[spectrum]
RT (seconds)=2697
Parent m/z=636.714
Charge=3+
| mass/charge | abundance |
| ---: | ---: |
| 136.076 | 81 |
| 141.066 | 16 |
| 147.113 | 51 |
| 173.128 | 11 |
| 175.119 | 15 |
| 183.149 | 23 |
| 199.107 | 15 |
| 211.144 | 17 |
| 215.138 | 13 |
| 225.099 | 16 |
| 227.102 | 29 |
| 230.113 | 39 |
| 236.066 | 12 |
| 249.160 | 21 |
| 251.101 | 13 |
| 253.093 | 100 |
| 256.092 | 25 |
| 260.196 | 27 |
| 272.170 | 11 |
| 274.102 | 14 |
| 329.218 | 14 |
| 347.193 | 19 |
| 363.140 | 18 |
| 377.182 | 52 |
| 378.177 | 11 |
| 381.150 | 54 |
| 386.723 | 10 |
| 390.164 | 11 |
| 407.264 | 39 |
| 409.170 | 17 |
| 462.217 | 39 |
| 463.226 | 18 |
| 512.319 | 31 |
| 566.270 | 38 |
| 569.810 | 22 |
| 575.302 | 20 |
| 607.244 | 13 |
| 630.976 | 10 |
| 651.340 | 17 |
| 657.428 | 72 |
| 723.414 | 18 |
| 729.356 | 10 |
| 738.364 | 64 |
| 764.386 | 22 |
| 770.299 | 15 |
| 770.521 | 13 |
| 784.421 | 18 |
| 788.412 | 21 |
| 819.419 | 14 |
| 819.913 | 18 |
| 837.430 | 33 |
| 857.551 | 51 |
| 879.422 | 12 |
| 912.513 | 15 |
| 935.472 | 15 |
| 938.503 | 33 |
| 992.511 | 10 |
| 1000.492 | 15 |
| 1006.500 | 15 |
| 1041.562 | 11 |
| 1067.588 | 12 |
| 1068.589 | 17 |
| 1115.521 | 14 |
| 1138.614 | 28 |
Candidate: KGVNLPNTNISLPALTKK [90%]
Modified residues: none | Chemical formula: C85H150N24O25 | Calculated monoisotopic mass: 1907.1204 Da | Share of listed intensity explained: 20% | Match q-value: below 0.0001 | Precursor neutral mass: 1907.120 Da | Order not fixed by the main ion series: K1-L5, P6-N7, T8-N9, P13-K17
Ion assignments: y1 147.113; y6 657.428; y6 2+ 329.218; y8 857.551; b5 512.319; b7 723.414; b9 938.503; b11 1138.614; b11 2+ 569.810
Another precursor seems to contribute: DHQPEYPEKDVYFLK [z=3] - b2 253.093; y2 260.196; b3 381.150; y3 407.264; b5 607.244; y6 784.421; y7 912.513; y8 1041.562

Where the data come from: The sample was sourced from Maribacter sp. MAR_2009_72. Conditions of this sample: strain: MAR_2009_72 (DSM 29384); material: cells; medium: HaHa_100V with 0.3 g/L casamino acids; treatment: galactose; dose: 2 g/L; time: harvest at OD600 0.25. Enzyme used for proteolysis: trypsin. Precursors were fragmented using HCD; instrument: Q Exactive HF.